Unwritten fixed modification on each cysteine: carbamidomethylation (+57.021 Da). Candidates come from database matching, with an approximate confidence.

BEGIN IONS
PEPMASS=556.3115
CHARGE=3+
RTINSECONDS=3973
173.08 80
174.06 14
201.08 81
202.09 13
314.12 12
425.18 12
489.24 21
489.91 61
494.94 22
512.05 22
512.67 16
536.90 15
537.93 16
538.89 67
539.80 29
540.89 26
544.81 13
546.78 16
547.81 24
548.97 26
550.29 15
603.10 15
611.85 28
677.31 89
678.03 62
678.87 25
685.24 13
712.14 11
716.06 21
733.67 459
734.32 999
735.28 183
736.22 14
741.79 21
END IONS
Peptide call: TVIMQSIISDVVHPK
Probability: 90%
Runners-up: nothing close
PTMs: none
Chemical formula: C74H127N19O22S
Calculated mass: 1665.9124 Da
Matched intensity: 56%
Backbone bonds with an ion: 3 of 14
Observed mass: 1665.913 Da
Peaks accounted for:
a2 173.08
b2 201.08
y13+++ 489.91
y10-H2O++ 538.89
y10++ 547.81
y11++ 611.85
y12++ or y6-NH3 677.31
y13++ 734.32

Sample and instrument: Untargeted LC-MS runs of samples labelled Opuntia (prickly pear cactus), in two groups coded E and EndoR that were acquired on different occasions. Enzyme used for proteolysis: trypsin. Frag. method: CID. Low-resolution MS/MS; allow 0.5 m/z on fragment masses.